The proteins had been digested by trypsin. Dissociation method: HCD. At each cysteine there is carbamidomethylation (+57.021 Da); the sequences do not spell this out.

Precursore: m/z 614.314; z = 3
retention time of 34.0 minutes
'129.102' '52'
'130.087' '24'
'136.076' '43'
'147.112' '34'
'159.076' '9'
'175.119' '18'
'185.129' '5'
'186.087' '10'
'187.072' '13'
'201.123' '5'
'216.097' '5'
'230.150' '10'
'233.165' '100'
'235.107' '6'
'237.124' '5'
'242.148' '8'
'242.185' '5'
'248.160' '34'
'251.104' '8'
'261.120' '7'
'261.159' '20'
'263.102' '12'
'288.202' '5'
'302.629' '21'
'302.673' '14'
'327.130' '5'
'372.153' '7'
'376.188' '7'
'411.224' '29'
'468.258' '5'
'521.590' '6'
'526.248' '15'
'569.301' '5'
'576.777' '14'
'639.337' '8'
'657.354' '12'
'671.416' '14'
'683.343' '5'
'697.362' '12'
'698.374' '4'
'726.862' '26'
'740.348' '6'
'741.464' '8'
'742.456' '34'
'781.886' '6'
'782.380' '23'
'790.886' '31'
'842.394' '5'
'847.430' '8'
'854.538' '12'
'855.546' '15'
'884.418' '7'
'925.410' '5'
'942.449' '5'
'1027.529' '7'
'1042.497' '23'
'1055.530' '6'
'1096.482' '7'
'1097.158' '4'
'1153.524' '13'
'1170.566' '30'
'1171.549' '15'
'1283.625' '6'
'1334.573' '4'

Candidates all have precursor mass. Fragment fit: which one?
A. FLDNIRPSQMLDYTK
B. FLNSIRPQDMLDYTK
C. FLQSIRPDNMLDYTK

C fits best. Matched fragment ions of the b and y series: 9 for A, 8 for B and 12 for C.

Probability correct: 0.99
Marked peaks: 129.102 y1-H2O; 130.087 y1-NH3; 136.076 immonium Y; 147.112 y1; 201.123 internal SI; 216.097 internal QS; 230.150 y2-H2O; 233.165 a2; 242.148 internal LQ; 248.160 y2; 261.159 b2; 327.130 internal PDN; 411.224 y3; 526.248 y4; 639.337 y5; 683.343 y11²⁺; 726.862 y12²⁺; 781.886 y13-H2O²⁺; 782.380 y13-NH3²⁺; 790.886 y13²⁺; 847.430 y14²⁺; 884.418 y7; 1096.482 y9